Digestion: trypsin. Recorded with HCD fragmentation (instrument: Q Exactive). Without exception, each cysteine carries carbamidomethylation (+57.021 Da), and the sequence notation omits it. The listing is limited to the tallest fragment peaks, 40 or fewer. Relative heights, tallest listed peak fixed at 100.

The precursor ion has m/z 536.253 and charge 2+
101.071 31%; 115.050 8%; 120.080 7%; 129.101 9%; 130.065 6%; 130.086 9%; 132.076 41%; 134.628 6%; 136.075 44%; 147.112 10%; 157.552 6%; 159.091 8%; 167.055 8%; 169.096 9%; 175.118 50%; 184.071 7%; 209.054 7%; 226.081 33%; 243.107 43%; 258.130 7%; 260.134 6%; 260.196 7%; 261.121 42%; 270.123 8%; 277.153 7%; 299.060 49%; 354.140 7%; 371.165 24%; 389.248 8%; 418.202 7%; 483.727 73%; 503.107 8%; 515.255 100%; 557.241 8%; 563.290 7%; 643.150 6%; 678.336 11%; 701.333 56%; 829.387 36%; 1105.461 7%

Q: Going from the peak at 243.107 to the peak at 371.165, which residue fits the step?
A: The gap amounts to 128.058; the matching residue is glutamine (Q) at residue mass 128.059.

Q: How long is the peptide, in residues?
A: Number of residues: 9.

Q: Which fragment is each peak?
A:
- y1, 175.118
- y4, 418.202
- y5, 515.255
- y5 2+, 258.130
- y6, 701.333
- y7, 829.387
- b2, 243.107
- b3, 371.165
- b4, 557.241
- b2-NH3, 226.081
- b3-NH3, 354.140
- internal-PA, 169.096
- imm. Q, 101.071
- imm. W, 159.091

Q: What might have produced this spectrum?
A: NQQWPAGDR - 0.99

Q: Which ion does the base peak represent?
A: m/z: 515.255 | Ion: y5 | Description: the last 5 residues (PAGDR), charge 1+

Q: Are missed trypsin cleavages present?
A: No missed cleavages.

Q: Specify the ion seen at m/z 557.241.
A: The peak at m/z 557.241 is the ion b4, which here means the first 4 residues (NQQW), charge 1+.